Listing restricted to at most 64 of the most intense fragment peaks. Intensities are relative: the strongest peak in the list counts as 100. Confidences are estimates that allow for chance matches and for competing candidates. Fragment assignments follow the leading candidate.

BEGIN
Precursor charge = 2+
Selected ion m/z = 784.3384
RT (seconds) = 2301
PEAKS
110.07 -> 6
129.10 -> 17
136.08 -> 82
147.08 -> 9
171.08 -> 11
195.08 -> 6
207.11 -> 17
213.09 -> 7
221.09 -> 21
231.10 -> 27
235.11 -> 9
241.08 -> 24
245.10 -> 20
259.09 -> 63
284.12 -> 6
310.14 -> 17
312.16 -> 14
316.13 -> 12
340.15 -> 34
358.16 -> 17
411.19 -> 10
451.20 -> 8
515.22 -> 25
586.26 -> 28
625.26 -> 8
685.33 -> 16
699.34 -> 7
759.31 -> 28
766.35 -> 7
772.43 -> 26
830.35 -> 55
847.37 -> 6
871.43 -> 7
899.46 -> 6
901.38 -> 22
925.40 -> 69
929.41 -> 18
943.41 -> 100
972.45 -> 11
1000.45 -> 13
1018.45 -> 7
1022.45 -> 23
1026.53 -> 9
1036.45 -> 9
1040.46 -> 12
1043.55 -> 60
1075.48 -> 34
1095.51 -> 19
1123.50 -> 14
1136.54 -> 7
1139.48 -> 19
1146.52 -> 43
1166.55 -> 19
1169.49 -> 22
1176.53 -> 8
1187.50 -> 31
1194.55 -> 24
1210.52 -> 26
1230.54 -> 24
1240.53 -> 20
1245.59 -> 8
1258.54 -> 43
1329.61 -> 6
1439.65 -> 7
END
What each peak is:
y2 +GA 147.08
y3 +Y 310.14
y6 +PM[+15.9949]A 625.26
y11 1139.48
y12 +A 1210.52
b2 +EE 259.09
b3 +V 358.16
b7 699.34
b9 +ED 943.41
b10 +P 1040.46
b11 +M[+15.9949] 1187.50
b12 +A 1258.54
y10-CH4SO 1018.45
y11-CH4SO 1075.48
y12-CH4SO 1146.52
y13-CH4SO 1245.59
b2-H2O 241.08
b3-H2O 340.15
b4-H2O 411.19
b9-H2O 925.40
b10-H2O 1022.45
b11-CH4SO 1123.50
b11-H2O 1169.49
b12-H2O 1240.53
a2 231.10
a12 1230.54
internal AY-CO 207.11
internal DP 213.09
internal YG 221.09
internal AY 235.11
internal PM[+15.9949] 245.10
internal PM[+15.9949]A 316.13
imm Y 136.08
Candidate sequences:
* EEVAGGREDPM[+15.9949]AYGA, confident, 99%
PTMs: oxidation on M11; Calculated monoisotopic mass: 1566.6620 Da; Precursor mass error: +0.1 ppm; Taxon: Homo sapiens; Observed mass: 1566.662 Da; Stretches of unproven order: G5-R7, E8-D9, G14-A15

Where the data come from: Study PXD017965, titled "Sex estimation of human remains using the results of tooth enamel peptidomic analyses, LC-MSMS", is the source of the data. Source organism: Homo sapiens. Experimental condition: material: tooth enamel (archaeological remains). Measurement was carried out with no protease digestion. Acquired on Q Exactive.